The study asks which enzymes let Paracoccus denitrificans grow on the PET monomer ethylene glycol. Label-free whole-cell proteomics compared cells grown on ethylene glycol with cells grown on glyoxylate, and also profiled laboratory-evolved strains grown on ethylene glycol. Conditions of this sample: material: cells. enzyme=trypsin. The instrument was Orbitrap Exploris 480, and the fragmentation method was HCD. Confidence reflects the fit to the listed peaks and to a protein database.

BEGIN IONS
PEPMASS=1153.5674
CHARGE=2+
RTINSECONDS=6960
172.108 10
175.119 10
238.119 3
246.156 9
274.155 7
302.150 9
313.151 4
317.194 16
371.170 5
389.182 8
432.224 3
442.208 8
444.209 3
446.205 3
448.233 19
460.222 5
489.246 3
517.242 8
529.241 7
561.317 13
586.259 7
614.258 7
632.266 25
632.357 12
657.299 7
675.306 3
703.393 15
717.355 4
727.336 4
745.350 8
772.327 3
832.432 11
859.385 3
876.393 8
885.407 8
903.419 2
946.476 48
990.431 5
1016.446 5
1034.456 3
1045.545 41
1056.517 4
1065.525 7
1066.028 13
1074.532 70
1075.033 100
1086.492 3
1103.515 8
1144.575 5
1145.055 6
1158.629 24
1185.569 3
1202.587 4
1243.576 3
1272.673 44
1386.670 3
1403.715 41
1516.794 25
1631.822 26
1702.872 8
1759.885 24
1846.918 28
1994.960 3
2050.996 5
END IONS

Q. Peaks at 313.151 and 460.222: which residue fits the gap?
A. The observed gap, 147.071, agrees with the residue mass of phenylalanine (F), 147.068.

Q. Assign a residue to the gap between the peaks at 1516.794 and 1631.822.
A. Between the peaks lies a gap of 115.028, matching aspartate (D), for which the residue mass is 115.027.

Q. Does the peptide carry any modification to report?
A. None to report.

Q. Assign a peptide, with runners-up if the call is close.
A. GTPGFSGADLMNLVNEAALMAAR
Confidence: 99%
Could also be: n/a

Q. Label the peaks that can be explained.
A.
  175.119 y1
  246.156 y2
  317.194 y3
  448.233 y4
  561.317 y5
  632.357 y6
  703.393 y7
  832.432 y8
  946.476 y9
  1045.545 y10
  1158.629 y11
  1272.673 y12
  1403.715 y13
  1516.794 y14
  1631.822 y15
  1702.872 y16
  1759.885 y17
  1846.918 y18
  2050.996 y20
  1074.532 y21(2+)
  313.151 b4
  460.222 b5
  675.306 b8
  903.419 b10
  1034.456 b11
  1065.525 y21-H2O(2+)
  1066.028 y21-NH3(2+)
  238.119 b3-H2O
  442.208 b5-H2O
  529.241 b6-H2O
  586.259 b7-H2O
  657.299 b8-H2O
  772.327 b9-H2O
  885.407 b10-H2O
  1016.446 b11-H2O
  1243.576 b13-H2O
  432.224 a5
  1145.055 parent-NH3(2+)
  302.150 int(PGF)
  389.182 int(PGFS)
  446.205 int(PGFSG)
  517.242 int(PGFSGA)
  1075.033 y21(2+) M+1

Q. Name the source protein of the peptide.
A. ATP-dependent zinc metalloprotease FtsH (ftsH, A1AZV8), residues 354 to 376.